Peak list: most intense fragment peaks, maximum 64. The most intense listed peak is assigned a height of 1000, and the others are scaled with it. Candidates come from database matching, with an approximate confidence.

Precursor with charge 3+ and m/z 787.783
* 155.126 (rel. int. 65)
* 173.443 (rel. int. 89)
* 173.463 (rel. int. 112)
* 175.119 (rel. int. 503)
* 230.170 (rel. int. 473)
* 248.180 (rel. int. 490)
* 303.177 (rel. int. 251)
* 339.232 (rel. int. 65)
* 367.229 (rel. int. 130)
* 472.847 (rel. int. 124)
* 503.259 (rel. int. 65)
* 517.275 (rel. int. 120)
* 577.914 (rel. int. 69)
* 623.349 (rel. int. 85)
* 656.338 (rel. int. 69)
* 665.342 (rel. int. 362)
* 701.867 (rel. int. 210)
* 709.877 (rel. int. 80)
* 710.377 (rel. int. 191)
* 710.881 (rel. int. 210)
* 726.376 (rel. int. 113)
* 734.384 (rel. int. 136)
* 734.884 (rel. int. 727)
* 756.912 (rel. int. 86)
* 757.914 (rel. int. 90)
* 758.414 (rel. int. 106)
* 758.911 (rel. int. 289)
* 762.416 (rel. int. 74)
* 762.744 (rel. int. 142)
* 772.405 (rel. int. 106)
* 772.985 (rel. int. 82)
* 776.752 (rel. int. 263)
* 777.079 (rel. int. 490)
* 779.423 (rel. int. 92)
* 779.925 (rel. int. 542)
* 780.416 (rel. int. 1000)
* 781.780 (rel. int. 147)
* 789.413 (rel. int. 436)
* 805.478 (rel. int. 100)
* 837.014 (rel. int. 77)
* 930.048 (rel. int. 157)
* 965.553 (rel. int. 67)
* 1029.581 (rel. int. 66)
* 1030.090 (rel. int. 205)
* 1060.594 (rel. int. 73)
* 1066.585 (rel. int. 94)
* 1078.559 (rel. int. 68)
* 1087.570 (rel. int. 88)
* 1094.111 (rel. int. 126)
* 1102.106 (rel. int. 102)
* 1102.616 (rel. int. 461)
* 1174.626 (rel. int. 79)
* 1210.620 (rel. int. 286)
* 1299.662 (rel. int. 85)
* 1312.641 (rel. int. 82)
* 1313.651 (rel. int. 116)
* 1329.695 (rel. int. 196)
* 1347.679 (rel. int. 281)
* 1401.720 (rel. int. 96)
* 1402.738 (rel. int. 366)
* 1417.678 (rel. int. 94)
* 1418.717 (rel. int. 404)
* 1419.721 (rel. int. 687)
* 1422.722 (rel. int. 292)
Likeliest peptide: [+229.1629]-K[+229.1629]K[+229.1629]PLSSSEQGEAEQR (confidence 0.90)
Chemical formula: C92[13C]12H176N25[15N]3O33 | Bond coverage: 8 of 14 | Precursor neutral mass: 2360.327 Da | Order not shown by the fragments: K1-K2, P3-L4, S5-E8, G10-E11
Peaks accounted for:
175.119	y1
303.177	y2
503.259	y4
1417.678	y13
472.847	b2++
577.914	b4++
772.985	b8++
837.014	b9++
930.048	b11++
965.553	b12++
1030.090	b13++
1094.111	b14++
781.780	prec-H2O+++
230.170	intact tag

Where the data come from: Taxonomy: Arabidopsis thaliana. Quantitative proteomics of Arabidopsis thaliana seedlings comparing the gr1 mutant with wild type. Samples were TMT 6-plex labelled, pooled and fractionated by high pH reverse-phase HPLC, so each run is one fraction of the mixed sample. Conditions of this sample: material: seedling. The peptides result from digestion with trypsin. Which instrument and fragmentation? Q Exactive and HCD.